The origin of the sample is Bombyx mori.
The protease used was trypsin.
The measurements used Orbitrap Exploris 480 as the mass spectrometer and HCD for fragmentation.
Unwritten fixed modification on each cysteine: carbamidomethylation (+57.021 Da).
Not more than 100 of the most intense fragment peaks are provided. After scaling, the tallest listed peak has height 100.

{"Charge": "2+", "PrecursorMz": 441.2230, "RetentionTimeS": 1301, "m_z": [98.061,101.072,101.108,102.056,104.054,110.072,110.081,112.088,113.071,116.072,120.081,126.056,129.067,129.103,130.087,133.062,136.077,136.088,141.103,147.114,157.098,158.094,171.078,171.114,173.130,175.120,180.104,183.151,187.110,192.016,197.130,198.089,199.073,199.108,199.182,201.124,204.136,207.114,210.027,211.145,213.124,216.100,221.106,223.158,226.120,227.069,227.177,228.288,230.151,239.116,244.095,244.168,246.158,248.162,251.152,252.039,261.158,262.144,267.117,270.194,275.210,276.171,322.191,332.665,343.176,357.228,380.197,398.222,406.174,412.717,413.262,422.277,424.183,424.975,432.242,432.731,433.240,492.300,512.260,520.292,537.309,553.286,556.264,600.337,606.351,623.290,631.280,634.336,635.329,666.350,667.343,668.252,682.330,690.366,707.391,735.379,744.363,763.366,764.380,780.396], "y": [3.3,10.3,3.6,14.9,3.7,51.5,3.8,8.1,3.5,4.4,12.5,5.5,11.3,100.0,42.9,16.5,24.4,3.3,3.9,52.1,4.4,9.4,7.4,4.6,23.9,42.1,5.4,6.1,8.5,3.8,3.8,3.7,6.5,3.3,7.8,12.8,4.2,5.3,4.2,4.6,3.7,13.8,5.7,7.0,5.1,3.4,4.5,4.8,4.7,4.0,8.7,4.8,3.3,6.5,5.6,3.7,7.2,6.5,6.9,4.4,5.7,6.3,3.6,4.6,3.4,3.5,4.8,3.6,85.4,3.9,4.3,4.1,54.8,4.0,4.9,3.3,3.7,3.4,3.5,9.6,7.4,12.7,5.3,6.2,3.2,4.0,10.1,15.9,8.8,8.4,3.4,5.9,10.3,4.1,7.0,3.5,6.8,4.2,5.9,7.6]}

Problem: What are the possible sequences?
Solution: TNEDFKK (0.99)

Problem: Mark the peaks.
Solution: 101.108 -> imm. K | 102.056 -> imm. E | 120.081 -> imm. F | 129.103 -> y1-18 | 130.087 -> y1-17 | 147.114 -> y1 | 198.089 -> b2-18 | 199.073 -> b2-17 | 216.100 -> b2 | 275.210 -> y2 | 422.277 -> y3 | 537.309 -> y4 | 666.350 -> y5 | 763.366 -> y6-17 | 780.396 -> y6

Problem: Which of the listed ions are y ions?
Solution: y1, y2, y3, y4, y5 and y6.

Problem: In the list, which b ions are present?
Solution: b2.

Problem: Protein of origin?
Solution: AAA+ ATPase domain-containing protein (A0A8R2DKH8), residues 412 to 418.

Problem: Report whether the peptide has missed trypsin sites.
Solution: 1 missed: after K6.